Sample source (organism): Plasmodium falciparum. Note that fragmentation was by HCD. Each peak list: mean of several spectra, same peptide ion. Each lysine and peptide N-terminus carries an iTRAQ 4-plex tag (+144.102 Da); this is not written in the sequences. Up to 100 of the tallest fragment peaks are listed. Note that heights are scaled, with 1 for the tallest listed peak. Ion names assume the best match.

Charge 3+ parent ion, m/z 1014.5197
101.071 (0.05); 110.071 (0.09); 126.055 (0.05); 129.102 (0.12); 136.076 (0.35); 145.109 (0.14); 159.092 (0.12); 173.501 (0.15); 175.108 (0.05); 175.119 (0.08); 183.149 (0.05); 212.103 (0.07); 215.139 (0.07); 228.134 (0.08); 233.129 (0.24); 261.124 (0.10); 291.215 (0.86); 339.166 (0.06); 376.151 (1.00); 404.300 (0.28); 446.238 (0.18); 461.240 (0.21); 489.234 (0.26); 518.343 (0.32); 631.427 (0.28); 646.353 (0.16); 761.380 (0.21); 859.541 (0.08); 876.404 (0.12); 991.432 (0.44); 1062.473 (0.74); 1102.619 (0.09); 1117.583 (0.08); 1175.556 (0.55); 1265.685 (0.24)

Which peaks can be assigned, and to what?
  291.22 y1
  404.30 y2
  518.34 y3
  631.43 y4
  859.54 y6
  1102.62 y8
  1265.69 y9
  446.24 b3
  646.35 b5
  761.38 b6
  876.40 b7
  991.43 b8
  1062.47 b9
  1175.56 b10
  228.13 internal LN
  233.13 internal PY-28
  261.12 internal PY
  376.15 internal PYD
  489.23 internal IPYD
  136.08 immonium Y
  145.11 cleaved tag

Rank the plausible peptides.
VSDTVDDDAIPYDIIYNEDILNIK
Match confidence: confident
Not ruled out: n/a

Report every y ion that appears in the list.
y1, y2, y3, y4, y6, y8 and y9.

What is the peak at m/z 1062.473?
That's b9 at m/z 1062.473, in other words the first 9 residues (VSDTVDDDA), charge 1+.

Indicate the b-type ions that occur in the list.
b3, b5, b6, b7, b8, b9 and b10.